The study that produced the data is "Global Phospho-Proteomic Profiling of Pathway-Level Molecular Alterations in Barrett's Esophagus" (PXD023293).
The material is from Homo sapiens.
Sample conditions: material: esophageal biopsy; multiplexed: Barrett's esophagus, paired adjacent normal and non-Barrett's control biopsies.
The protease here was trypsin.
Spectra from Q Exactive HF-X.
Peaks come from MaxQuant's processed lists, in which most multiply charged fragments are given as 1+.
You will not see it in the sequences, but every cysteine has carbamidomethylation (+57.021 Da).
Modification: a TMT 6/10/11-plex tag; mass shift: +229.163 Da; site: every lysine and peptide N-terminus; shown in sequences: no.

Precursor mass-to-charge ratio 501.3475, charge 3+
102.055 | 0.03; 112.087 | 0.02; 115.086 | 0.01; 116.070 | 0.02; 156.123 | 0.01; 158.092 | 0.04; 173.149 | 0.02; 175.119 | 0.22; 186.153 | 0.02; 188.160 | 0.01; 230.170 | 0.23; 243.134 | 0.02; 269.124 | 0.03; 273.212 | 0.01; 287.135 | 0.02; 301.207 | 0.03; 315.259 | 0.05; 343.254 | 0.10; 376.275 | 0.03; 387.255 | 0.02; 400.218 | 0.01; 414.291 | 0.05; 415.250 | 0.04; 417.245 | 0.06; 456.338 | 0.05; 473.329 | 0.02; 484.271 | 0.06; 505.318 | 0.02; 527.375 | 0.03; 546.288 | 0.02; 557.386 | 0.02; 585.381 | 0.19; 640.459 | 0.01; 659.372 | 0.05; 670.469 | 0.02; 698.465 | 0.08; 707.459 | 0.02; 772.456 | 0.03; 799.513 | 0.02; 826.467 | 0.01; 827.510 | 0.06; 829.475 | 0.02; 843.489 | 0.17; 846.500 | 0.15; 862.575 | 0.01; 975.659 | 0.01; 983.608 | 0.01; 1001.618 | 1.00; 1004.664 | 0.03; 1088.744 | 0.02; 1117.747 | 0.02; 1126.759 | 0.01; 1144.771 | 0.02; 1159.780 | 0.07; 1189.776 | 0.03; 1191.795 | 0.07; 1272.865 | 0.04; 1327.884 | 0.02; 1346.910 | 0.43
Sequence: LALIKEK
Confidence in the match: weak
Lower-ranked matches: IALIKEK (weak); IAILKEK (very weak)
Leucine and isoleucine cannot be told apart here.
Measured neutral mass: 1501.021 Da
Fragment matches, assuming the first: 102.055 imm(E) | 230.170 tag ion | 315.259 a1 | 343.254 b1 | 376.275 y1 | 414.291 b2 | 505.318 y2 | 527.375 b3 | 640.459 b4 | 862.575 y3 | 975.659 y4 | 1088.744 y5 | 1126.759 b6 | 1159.780 y6